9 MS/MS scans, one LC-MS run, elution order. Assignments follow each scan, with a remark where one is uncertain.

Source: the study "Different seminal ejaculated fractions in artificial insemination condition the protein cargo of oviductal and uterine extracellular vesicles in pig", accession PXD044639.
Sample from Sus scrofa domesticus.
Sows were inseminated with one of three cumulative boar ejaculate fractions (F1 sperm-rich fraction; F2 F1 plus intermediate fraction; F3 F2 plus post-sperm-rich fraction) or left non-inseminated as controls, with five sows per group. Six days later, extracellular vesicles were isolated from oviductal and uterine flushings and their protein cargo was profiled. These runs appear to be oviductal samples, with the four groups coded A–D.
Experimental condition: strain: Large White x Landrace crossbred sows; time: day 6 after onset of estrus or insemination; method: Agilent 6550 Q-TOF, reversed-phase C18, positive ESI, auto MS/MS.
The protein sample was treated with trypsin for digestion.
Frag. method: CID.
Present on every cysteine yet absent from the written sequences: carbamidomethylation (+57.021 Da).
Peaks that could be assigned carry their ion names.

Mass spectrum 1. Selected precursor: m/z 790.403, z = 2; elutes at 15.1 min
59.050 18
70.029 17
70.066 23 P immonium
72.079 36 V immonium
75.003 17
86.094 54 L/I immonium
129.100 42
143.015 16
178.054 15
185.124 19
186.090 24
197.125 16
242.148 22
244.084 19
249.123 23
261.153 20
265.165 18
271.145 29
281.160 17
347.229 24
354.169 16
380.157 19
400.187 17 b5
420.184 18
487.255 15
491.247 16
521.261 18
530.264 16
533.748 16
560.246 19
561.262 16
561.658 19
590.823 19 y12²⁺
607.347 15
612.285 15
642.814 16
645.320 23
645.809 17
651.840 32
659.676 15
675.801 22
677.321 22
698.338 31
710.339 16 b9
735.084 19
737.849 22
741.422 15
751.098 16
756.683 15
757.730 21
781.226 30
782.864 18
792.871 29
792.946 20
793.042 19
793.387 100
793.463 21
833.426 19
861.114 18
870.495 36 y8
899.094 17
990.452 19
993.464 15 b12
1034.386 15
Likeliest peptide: GADGVGPGVPGEVEIVK
Confidence in the match: toss-up, 60%

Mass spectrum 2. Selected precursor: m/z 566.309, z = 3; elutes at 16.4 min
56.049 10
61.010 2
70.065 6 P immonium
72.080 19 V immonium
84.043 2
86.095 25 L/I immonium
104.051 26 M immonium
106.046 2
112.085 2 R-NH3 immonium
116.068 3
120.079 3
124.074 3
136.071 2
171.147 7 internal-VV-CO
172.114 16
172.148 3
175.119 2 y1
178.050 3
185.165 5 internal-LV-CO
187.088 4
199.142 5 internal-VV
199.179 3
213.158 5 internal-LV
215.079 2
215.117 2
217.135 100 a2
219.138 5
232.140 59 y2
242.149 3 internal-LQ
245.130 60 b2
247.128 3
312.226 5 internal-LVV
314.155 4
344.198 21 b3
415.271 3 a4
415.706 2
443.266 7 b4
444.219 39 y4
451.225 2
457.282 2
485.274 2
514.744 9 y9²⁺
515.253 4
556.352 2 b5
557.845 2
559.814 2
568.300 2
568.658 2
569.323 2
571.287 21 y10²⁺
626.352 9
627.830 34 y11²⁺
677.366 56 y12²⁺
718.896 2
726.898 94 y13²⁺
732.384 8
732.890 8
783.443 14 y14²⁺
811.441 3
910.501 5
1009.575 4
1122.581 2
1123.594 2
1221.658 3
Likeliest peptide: MLVVLLQANRDPDGR
Confidence in the match: near certain, 99%
Mods: none; Residues whose order the peaks leave open: Q7-D11, P12-D13

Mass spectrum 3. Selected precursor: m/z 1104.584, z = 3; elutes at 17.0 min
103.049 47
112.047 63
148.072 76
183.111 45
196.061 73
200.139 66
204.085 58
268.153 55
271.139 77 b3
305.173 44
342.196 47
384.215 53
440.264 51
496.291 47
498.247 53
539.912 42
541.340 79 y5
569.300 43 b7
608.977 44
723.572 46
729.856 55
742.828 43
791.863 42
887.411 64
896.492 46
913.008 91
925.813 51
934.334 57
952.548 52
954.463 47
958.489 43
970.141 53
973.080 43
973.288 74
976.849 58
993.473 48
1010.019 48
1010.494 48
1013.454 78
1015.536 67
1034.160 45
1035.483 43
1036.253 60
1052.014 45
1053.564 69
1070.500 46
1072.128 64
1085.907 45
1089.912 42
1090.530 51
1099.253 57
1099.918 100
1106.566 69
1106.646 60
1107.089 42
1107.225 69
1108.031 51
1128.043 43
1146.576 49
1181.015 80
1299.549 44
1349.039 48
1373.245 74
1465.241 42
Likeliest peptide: GVNIGGAGSYIYEKPSAERPQVTGPIEVPVAR
Confidence in the match: toss-up, 60%

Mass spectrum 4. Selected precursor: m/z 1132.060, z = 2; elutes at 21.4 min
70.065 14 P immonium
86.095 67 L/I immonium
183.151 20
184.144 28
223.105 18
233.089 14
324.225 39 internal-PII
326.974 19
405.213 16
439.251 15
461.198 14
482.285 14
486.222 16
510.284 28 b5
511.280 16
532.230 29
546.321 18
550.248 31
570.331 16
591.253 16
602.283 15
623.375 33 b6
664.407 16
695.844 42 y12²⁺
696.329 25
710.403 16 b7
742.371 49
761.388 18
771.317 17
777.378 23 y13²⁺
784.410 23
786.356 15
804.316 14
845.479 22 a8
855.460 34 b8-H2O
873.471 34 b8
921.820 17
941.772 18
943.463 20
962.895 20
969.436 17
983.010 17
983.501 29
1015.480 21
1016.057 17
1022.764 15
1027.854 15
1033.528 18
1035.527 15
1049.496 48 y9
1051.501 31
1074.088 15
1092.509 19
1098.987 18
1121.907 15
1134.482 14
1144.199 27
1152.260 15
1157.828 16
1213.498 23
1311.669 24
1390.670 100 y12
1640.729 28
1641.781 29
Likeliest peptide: LDAPIISYPPFPGNESNYLR
Confidence in the match: very likely, 90%
Mods: none; Residues whose order the peaks leave open: L1-I5, P9-F11, P12-R20

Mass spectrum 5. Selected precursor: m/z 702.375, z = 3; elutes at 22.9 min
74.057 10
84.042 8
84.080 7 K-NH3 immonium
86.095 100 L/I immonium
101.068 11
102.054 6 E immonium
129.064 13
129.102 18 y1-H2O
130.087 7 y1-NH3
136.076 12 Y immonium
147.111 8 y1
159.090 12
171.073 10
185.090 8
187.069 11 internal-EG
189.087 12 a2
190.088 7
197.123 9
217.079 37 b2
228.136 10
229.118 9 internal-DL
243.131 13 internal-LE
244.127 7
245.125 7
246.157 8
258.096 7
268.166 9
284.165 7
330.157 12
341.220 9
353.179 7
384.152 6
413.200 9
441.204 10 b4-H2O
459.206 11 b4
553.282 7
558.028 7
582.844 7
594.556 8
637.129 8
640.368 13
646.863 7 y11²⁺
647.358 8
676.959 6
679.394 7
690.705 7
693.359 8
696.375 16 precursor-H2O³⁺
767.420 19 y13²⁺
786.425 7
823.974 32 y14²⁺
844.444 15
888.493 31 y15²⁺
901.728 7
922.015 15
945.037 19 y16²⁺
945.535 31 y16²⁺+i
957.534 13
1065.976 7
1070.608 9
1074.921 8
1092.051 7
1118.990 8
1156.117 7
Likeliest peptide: TDLELQIEGLKEELAYLK
Confidence in the match: very likely, 90%
Mods: none; Residues whose order the peaks leave open: T1-D2, Q6-I7, E8-L17

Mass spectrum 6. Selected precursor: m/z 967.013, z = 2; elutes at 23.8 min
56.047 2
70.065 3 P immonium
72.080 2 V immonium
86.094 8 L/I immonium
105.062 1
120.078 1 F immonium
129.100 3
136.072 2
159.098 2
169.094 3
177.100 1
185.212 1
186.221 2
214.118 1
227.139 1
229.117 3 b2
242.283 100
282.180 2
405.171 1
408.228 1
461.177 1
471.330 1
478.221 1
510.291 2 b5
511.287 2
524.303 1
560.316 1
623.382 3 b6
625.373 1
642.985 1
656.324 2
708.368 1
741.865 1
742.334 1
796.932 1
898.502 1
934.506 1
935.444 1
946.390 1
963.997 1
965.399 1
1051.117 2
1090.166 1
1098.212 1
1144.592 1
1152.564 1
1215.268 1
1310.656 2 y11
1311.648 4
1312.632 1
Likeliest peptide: VELPAIPASGNFLQYWK
Confidence in the match: toss-up, 60%

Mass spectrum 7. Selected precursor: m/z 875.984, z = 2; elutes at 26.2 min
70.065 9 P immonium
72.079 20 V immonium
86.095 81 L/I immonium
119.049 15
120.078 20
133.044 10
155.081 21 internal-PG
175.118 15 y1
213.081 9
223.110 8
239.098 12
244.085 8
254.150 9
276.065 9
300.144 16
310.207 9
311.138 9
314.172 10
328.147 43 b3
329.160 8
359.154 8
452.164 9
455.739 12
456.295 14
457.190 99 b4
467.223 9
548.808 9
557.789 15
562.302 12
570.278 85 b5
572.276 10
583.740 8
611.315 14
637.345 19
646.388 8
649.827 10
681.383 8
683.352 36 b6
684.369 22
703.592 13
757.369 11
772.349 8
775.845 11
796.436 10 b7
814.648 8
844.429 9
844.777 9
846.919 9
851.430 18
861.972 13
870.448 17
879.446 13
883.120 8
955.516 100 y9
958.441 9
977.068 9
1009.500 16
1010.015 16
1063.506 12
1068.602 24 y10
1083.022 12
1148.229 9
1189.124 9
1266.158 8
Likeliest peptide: (+42.01)-GDLELLLPGEADVLVR
Confidence in the match: very likely, 90%
Mods: acetylation on the N-terminus; Residues whose order the peaks leave open: G1-L3, P8-V15

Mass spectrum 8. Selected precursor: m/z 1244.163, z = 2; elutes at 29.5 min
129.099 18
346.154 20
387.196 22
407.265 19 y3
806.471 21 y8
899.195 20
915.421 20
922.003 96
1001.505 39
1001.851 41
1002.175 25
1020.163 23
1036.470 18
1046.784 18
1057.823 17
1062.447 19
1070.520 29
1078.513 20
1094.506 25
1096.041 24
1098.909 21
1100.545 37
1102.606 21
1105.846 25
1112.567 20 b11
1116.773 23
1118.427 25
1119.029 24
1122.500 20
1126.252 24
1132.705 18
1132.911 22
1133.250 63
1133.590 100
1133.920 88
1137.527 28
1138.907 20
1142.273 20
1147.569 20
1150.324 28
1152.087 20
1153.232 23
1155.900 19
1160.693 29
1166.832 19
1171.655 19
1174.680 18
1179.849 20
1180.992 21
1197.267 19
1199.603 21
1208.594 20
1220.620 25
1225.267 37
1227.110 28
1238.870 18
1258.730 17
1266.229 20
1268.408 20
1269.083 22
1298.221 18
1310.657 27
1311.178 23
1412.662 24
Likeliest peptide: VNMIAALANVDQALEQGSALALFK
Confidence in the match: toss-up, 60%

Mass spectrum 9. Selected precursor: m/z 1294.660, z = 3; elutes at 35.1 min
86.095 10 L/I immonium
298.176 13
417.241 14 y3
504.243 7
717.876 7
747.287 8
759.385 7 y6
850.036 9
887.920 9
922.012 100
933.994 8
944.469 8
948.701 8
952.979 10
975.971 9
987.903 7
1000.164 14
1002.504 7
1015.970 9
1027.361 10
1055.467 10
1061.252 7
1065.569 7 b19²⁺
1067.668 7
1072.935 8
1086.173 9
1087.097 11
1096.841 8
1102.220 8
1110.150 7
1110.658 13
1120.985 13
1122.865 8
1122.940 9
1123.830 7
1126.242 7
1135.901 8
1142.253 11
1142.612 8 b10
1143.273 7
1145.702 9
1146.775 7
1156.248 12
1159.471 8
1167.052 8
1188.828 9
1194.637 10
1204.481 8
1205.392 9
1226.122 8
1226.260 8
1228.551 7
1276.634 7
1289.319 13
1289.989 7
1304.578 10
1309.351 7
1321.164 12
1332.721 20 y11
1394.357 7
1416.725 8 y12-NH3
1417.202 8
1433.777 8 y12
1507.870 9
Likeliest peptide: DLLDDLKSELSGNFEQVILGMMTPTVLYDVQELR
Confidence in the match: toss-up, 60%